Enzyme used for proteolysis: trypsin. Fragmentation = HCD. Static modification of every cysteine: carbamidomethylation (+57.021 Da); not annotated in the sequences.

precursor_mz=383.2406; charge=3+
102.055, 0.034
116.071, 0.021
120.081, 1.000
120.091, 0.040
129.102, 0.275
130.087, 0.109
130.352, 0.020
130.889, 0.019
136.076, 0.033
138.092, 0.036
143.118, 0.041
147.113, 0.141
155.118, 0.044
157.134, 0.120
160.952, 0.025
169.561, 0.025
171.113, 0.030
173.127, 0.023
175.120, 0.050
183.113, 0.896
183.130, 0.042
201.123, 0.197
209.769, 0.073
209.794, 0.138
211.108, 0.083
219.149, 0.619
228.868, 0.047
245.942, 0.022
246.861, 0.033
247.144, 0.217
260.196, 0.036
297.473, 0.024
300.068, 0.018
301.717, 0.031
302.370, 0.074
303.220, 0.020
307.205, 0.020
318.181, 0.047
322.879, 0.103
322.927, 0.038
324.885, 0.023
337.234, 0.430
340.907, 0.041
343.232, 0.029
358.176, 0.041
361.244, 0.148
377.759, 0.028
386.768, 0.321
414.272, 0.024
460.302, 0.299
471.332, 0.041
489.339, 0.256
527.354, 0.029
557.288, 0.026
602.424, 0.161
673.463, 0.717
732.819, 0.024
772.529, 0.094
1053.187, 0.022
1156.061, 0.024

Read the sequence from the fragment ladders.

Neutral mass 1146.700 Da (precursor m/z 383.2406, 3+).

The y-ion series, read from the C-terminus, with a start of 19.018 (water plus a proton):
y1 147.113: +128.095 = K
y2 260.196: +113.083 = L/I
y3 361.244: +101.048 = T
y4 489.339: +128.095 = K
y5 602.424: +113.085 = L/I
y6 673.463: +71.039 = A
y7 772.529: +99.066 = V
From the final y ion to the whole peptide (MH+): 375.18 = a gap, left open

Combined: [375.18]VALKTLK. These steps give only the mass of each gap. L = Leu or Ile.

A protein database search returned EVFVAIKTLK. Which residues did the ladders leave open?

EVF accounts for the 375.18 gap (calc. 375.179).
The whole peptide comes to 1146.701 Da, against 1146.700 measured.

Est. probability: 0.99
What each peak is: 102.055 -> a1 | 120.081 -> imm(F) | 129.102 -> y1-H2O | 130.087 -> y1-NH3 | 143.118 -> VA-CO internal | 147.113 -> y1 | 171.113 -> VA internal | 201.123 -> a2 | 211.108 -> b2-H2O | 219.149 -> VF-CO internal | 247.144 -> VF internal | 260.196 -> y2 | 301.717 -> y5++ | 307.205 -> y8+++ | 318.181 -> FVA internal | 337.234 -> y6++ | 343.232 -> y3-H2O | 358.176 -> b3-H2O | 361.244 -> y3 | 377.759 -> y7-H2O++ | 386.768 -> y7++ | 414.272 -> AIKT internal | 460.302 -> y8++ | 471.332 -> y4-H2O | 489.339 -> y4 | 602.424 -> y5 | 673.463 -> y6 | 772.529 -> y7